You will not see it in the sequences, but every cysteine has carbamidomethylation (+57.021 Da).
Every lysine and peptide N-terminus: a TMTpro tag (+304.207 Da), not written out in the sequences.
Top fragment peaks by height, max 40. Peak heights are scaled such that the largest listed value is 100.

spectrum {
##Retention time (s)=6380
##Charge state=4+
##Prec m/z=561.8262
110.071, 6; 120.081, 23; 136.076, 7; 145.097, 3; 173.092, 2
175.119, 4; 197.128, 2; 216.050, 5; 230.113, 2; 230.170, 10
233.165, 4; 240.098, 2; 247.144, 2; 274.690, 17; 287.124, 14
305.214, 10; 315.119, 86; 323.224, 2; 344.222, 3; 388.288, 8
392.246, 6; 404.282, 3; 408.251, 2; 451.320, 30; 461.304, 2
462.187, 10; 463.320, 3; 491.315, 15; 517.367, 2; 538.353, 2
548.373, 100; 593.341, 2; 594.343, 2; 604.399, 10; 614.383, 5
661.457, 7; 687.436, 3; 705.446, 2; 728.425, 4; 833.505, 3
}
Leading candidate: SVLTQVLTNQQNYK
Conf.: very strong, 99%
Alternatives: none found
Calculated monoisotopic mass: 2243.2771 Da | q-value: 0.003 | Source protein: E3 ubiquitin-protein ligase UBR3 (UBR3, Q6ZT12) | Protein positions: 264-277 | Neutral mass: 2243.276 Da | Order not fixed by the main ion series: V6-Q11
Labelled peaks: immonium Y 136.076, intact tag 305.214, b1 392.246, y1 451.320, a2 463.320, b2 491.315, b3 604.399, y2 614.383, b4-H2O 687.436, b4 705.446, y3 728.425, b5 833.505

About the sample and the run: The material is from Homo sapiens. Proteolysis was carried out with trypsin. Fragmentation: HCD; instrument: Orbitrap Exploris 480.